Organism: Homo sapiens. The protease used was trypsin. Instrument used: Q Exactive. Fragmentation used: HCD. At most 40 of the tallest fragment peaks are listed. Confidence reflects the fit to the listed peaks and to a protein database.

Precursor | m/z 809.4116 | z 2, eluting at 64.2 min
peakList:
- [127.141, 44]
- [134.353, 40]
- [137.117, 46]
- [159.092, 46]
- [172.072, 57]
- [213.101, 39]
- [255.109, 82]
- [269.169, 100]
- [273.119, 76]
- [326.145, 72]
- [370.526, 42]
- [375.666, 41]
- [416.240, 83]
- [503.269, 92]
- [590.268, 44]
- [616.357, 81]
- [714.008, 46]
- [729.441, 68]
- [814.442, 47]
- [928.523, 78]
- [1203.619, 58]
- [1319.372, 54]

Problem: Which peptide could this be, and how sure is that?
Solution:
1) GNTAAQM[Oxidation]AQILSFNK[Label:13C(6)15N(2)]: almost certain, 99%

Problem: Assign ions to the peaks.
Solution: 269.169: y2 | 503.269: y4 | 416.240: y3 | 255.109: b3-H2O | 616.357: y5 | 928.523: y8 | 273.119: b3 | 326.145: b4-H2O | 729.441: y6 | 1203.619: y10 | 172.072: b2 | 137.117: y1-H2O

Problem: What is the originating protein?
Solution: Serpin B6 (SERPINB6, P35237), residues 47 to 61.